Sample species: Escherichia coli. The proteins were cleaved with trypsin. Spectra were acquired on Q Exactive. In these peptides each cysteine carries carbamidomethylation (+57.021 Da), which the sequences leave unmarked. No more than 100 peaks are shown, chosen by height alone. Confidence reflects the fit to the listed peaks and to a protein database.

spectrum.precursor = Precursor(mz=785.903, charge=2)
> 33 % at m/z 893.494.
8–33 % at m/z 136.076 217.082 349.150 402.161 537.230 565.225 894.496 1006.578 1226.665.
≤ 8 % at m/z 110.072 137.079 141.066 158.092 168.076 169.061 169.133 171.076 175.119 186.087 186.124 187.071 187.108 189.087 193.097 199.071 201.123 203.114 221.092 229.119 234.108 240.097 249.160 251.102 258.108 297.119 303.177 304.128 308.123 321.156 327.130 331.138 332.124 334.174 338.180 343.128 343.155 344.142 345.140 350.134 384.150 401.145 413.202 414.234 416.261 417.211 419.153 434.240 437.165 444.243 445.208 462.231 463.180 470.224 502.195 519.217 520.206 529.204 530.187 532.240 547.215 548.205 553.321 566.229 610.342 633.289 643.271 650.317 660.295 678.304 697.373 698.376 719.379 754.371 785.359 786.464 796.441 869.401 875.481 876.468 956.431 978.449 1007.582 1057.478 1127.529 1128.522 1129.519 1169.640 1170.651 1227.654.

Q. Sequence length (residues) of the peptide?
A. It has 14 residues.

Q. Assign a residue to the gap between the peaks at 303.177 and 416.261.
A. The gap is 113.084, which matches leucine or isoleucine (L/I), residue mass 113.084.

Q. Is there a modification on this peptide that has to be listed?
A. The answer is no.

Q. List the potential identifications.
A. SEQGYIPVSGHLQR 99%

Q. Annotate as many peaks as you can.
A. 175.119 (y1); 303.177 (y2); 416.261 (y3); 553.321 (y4); 610.342 (y5); 697.373 (y6); 796.441 (y7); 893.494 (y8); 1006.578 (y9); 1169.640 (y10); 1226.665 (y11); 217.082 (b2); 345.140 (b3); 402.161 (b4); 565.225 (b5); 678.304 (b6); 158.092 (y1-NH3); 875.481 (y8-H2O); 876.468 (y8-NH3); 199.071 (b2-H2O); 327.130 (b3-H2O); 384.150 (b4-H2O); 547.215 (b5-H2O); 660.295 (b6-H2O); 189.087 (a2); 537.230 (a5); 650.317 (a6); 186.087 (int. QG); 187.108 (int. VS); 193.097 (int. GY-CO); 221.092 (int. GY); 240.097 (int. EQ-H2O); 258.108 (int. EQ); 334.174 (int. GYI); 349.150 (int. QGY); 462.231 (int. QGYI); 110.072 (immonium H); 136.076 (immonium Y); 137.079 (immonium Y iso1); 566.229 (b5 iso1); 698.376 (y6 iso1); 894.496 (y8 iso1); 1007.582 (y9 iso1); 1170.651 (y10 iso1)

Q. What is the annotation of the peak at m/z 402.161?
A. Ion: b4. m/z: 402.161. Corresponds to the first 4 residues (SEQG), charge 1+.

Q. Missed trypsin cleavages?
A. None present.